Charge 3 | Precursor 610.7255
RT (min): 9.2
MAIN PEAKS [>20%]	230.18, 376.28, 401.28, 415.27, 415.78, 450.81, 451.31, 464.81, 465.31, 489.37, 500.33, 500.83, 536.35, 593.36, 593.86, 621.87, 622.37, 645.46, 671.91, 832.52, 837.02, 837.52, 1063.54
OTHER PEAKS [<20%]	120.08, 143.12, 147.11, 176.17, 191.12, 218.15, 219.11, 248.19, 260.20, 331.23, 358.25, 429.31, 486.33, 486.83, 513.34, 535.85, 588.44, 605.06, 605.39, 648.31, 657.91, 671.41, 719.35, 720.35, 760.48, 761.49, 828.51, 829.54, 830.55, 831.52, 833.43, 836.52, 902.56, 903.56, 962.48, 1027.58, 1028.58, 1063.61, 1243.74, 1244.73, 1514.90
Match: [TMT6plex]-K[TMT6plex]AGNVAADGVIK[TMT6plex] [0.99]
Monoisotopic mass: 1829.1343 Da; Error: +11.1 ppm; Explained intensity: 40%; Protein's organism: Escherichia coli
Peak annotations: 415.78 is b4(2+) iso1, 376.28 is y1, 415.27 is b4(2+), 622.37 is y11(2+), 489.37 is y2, 645.46 is y4, 500.33 is b6(2+), 464.81 is b5(2+), 593.36 is b8(2+), 621.87 is b9(2+), 760.48 is y5, 605.39 is p-17(3+) iso1, 831.52 is y6, 535.85 is b7(2+), 902.56 is y7, 671.41 is b10(2+), 830.55 is b4 iso1, 605.06 is p-17(3+), 829.54 is b4, 358.25 is b3(2+), 588.44 is y3, 1244.73 is y11 iso1, 1243.74 is y11

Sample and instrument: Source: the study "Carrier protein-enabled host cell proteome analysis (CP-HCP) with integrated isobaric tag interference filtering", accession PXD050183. The specimen is from Escherichia coli. Experimental condition: strain: DH5-alpha; material: cell lysate digest; medium: LB broth. The protein sample was treated with trypsin for digestion. Instrument: Orbitrap Fusion; fragmentation: HCD.